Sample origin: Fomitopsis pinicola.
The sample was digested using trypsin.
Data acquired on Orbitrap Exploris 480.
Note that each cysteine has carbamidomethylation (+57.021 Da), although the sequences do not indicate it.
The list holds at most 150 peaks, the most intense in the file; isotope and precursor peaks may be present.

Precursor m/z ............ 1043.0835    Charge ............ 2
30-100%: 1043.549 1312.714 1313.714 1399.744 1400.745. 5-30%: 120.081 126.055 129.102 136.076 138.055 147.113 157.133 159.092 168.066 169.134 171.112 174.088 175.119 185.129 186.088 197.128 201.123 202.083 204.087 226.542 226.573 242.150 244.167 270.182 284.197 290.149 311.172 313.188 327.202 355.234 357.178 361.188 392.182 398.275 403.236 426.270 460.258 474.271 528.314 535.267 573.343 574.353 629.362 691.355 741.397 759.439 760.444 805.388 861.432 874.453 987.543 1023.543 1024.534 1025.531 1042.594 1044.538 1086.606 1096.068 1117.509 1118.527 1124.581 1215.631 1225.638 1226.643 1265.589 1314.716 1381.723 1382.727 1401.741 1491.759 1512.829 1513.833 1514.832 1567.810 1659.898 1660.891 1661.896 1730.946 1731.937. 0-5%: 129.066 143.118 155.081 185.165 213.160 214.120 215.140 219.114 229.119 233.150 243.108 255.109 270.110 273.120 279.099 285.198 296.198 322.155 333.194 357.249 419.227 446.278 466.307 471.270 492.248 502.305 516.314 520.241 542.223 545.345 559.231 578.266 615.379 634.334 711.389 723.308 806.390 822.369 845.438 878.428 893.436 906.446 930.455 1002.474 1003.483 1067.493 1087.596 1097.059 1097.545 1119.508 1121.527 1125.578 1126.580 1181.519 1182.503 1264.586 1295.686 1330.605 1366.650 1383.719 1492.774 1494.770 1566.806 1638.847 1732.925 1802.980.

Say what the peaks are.
175.119 y1, 516.314 y4, 615.379 y5, 759.439 y7, 987.543 y9, 1086.606 y10, 1312.714 y12, 1399.744 y13, 1512.829 y14, 1659.898 y15, 1730.946 y16, 185.129 b2, 284.197 b3, 355.234 b4, 426.270 b5, 573.343 b6, 1295.686 y12-NH3, 1381.723 y13-H2O, 157.133 a2, 398.275 a5, 545.345 a6, 143.118 internal VA-CO, 171.112 internal VA, 185.165 internal IV-CO, 201.123 internal LS, 213.160 internal IV, 219.114 internal AF, 229.119 internal EV, 242.150 internal VAA, 290.149 internal AAF, 403.236 internal AAFL, 419.227 internal AFLS, 120.081 imm. F, 285.198 b3+i, 760.444 y7+i, 1313.714 y12+i, 1314.716 y12+2i, 1382.727 y13-H2O+i, 1383.719 y13-H2O+2i, 1400.745 y13+i, 1401.741 y13+2i, 1513.833 y14+i, 1514.832 y14+2i, 1660.891 y15+i, 1661.896 y15+2i, 1731.937 y16+i

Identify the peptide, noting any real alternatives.
  AIVAAFLSPEVIDSGVVLER, almost certain, 99%

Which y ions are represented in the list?
y1, y4, y5, y7, y9, y10, y12, y13, y14, y15 and y16.

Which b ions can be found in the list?
b2, b3, b4, b5 and b6.

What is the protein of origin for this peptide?
Beta-glucuronidase C-terminal domain-containing protein (FOMPIDRAFT_115130, S8FN45, Fomitopsis schrenkii), residues 159 to 178.

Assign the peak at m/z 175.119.
At m/z 175.119: y1, corresponding to the last residue (R), charge 1+.